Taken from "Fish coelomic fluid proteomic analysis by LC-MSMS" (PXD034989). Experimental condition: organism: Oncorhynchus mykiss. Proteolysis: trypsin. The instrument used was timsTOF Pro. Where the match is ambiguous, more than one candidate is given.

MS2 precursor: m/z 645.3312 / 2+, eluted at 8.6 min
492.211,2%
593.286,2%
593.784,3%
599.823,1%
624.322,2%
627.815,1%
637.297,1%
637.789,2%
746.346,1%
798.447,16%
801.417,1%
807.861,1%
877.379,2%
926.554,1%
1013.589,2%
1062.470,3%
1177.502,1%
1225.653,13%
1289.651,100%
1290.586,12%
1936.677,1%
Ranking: {"M[Oxidation]ESKPVLEGQR": 0.90}
Mods: oxidation on M1; Explained intensity: 73%; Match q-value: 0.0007; Neutral mass: 1288.648 Da; Residues the ladder does not order: M1-E2, P5-L7, E8-R11
Fragment matches:
m/z 1289.651: prec
m/z 798.447: y7
m/z 1013.589: y9
m/z 492.211: b4
m/z 926.554: y8
m/z 801.417: b7